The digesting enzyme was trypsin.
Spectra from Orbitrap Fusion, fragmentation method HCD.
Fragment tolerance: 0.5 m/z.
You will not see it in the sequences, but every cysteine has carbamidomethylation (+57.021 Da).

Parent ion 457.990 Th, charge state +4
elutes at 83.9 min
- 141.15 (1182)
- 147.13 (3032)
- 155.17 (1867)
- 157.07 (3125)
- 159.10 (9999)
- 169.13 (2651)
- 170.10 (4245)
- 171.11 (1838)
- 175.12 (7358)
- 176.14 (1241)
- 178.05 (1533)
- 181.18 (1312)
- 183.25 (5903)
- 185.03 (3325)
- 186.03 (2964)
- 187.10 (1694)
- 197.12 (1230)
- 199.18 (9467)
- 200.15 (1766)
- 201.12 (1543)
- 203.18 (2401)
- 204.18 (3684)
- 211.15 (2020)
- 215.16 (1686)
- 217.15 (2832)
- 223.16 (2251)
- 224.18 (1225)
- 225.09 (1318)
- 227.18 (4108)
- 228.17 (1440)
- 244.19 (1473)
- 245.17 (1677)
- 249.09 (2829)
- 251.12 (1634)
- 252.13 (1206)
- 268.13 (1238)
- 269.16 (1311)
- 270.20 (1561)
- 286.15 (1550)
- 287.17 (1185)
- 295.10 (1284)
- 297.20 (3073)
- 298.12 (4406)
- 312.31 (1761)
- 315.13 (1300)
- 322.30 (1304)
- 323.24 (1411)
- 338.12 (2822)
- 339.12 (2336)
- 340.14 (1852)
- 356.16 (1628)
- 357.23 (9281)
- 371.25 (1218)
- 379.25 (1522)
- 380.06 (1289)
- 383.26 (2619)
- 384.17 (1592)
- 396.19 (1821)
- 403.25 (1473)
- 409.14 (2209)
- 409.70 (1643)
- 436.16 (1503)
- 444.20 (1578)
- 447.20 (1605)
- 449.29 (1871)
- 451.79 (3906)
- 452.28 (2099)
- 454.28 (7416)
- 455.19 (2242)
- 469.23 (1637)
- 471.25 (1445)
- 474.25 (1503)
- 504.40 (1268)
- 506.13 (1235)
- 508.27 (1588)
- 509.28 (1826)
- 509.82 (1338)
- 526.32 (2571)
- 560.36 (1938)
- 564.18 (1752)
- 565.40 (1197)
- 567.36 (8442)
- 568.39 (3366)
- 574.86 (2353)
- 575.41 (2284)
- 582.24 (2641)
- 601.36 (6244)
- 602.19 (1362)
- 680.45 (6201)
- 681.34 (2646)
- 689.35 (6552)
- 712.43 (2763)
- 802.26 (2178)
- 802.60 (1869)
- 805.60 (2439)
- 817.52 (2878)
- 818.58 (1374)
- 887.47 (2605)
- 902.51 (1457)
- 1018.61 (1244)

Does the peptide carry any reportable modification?
Modifications to report: none.

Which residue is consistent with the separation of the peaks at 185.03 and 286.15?
The interval measures 101.12 and matches threonine (T), residue mass 101.05.

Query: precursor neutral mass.
It is 1827.931 Da, since (m/z − 1.00728) × 4 gives that value.

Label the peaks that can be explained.
175.12 y1, 312.31 y2, 567.36 y5, 680.45 y6, 817.52 y7, 509.28 y9 2+, 574.86 y10 2+, 185.03 b2, 286.15 b3, 582.24 b6, 268.13 b3-H2O, 157.07 a2, 383.26 y3 or b4, 454.28 y4 or b5, 568.39 y5 isotope, 818.58 y7 isotope

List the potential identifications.
SPTPAQVMAEHLLAAHR (confidence 99%)

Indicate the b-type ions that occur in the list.
b2, b3 and b6.